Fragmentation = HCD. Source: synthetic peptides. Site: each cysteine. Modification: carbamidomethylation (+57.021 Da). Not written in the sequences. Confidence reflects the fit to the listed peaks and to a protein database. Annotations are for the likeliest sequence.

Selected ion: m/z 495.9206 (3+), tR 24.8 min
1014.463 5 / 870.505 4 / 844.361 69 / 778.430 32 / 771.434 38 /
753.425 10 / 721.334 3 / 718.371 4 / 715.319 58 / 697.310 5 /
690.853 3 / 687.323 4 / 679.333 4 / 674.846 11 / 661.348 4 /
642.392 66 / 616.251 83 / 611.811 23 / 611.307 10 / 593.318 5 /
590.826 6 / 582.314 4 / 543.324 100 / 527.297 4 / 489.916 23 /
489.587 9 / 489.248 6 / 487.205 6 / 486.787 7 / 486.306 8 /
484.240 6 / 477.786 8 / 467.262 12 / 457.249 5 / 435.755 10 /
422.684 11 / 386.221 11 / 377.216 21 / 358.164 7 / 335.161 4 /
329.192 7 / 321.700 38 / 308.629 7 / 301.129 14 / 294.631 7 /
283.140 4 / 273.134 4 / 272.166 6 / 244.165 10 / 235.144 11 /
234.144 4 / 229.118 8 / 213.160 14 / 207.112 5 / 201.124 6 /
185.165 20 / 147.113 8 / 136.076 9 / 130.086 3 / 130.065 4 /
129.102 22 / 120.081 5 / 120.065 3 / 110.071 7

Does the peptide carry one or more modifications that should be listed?
No modifications to list.

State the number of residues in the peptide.
Its length is 12 residues.

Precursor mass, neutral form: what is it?
(m/z − 1.00728) × 3 = 1484.740 Da.

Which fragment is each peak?
110.071 imm(H)
129.102 y1-18
130.086 y1-17
136.076 imm(Y)
147.113 y1
201.124 internal EV-28
229.118 internal EV
235.144 y4-17(2+)
244.165 y2
272.166 y5(2+)
273.134 a2
301.129 b2
308.629 b4(2+)
321.700 y6(2+)
358.164 b5(2+)
377.216 y7-18(2+)
386.221 y7(2+)
422.684 b6(2+)
435.755 y8(2+)
486.306 y4
487.205 b3
489.916 p-18(3+)
543.324 y5
593.318 y10(2+)
616.251 b4
642.392 y6
674.846 y11(2+)
687.323 a5
697.310 b5-18
715.319 b5
753.425 y7-18
771.434 y7
844.361 b6
870.505 y8

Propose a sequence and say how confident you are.
HYWEVEVGNKPK (prob. 0.99)

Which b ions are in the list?
b2, b3, b4, b5 and b6.